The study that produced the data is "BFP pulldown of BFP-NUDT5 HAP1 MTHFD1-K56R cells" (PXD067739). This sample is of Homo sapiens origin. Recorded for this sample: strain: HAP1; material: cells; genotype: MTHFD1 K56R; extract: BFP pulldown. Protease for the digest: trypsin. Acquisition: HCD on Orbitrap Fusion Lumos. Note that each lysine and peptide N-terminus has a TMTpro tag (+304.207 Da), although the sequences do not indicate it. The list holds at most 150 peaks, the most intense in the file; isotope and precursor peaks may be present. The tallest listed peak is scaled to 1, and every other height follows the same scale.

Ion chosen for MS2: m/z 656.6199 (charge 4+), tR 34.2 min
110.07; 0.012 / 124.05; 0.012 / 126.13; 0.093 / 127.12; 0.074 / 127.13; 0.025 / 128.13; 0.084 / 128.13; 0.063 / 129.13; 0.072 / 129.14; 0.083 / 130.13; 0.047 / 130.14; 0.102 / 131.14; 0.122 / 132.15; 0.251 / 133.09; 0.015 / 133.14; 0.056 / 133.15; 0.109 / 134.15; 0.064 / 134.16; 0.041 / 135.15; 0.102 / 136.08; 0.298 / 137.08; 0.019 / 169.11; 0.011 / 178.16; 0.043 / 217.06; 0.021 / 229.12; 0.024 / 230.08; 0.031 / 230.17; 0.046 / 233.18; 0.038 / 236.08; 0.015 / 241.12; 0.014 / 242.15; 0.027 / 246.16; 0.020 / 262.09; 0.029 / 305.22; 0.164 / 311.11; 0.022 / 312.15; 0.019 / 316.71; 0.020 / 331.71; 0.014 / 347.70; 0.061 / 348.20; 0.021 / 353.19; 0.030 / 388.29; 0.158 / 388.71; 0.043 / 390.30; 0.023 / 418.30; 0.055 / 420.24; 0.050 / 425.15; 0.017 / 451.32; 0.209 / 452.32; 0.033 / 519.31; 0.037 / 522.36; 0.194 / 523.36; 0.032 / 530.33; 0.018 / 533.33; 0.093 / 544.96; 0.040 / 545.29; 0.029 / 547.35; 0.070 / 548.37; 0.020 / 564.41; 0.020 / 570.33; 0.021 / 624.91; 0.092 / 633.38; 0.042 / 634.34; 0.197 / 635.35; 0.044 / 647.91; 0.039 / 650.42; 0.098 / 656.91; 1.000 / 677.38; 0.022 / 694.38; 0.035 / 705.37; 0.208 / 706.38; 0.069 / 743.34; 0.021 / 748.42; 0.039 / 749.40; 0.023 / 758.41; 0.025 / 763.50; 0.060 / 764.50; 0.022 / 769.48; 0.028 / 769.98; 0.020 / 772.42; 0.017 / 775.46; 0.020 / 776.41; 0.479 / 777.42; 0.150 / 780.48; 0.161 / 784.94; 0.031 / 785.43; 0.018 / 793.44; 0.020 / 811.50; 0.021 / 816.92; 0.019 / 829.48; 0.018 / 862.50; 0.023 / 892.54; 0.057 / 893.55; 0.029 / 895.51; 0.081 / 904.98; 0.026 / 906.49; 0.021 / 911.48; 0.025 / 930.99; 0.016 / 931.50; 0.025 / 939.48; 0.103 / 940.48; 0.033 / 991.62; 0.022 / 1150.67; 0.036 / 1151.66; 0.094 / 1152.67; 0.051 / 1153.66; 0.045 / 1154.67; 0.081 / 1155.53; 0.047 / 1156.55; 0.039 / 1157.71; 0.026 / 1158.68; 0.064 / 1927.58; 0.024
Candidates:
- DVDAAYM(+15.99)NKVELQAK [very high]
Modifications: oxidation on M7
Elemental formula: C97[13C]21H194N22[15N]6O35S
Calculated monoisotopic mass: 2622.4509 Da
Intensity explained: 58%
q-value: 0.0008
Stretches of unproven order: N8-K9
Peak annotations: 126.13 tag reporter | 127.12 tag reporter | 127.13 tag reporter | 128.13 tag reporter | 128.13 tag reporter | 129.13 tag reporter | 129.14 tag reporter | 130.13 tag reporter | 130.14 tag reporter | 131.14 tag reporter | 132.15 tag reporter | 133.14 tag reporter | 133.15 tag reporter | 134.15 tag reporter | 134.16 tag reporter | 135.15 tag reporter | 136.08 immonium Y | 137.08 immonium Y M+1 | 229.12 internal VE | 242.15 internal LQ | 262.09 internal M(+15.99)N | 305.22 whole tag | 311.11 internal YM(+15.99) | 420.24 b1 | 451.32 y1 | 452.32 y1 M+1 | 519.31 b2 | 522.36 y2 | 523.36 y2 M+1 | 547.35 internal NK | 633.38 y3-NH3 | 634.34 b3 | 635.35 b3 M+1 | 650.42 y3 | 677.38 a4 | 705.37 b4 | 706.38 b4 M+1 | 758.41 b5-H2O | 763.50 y4 | 764.50 y4 M+1 | 769.48 y8^2+ | 769.98 y8^2+ M+1 | 775.46 internal NKVE | 776.41 b5 | 777.42 b5 M+1 | 892.54 y5 | 893.55 y5 M+1 | 911.48 a6 | 930.99 b11^2+ | 931.50 b11^2+ M+1 | 939.48 b6 | 940.48 b6 M+1 | 991.62 y6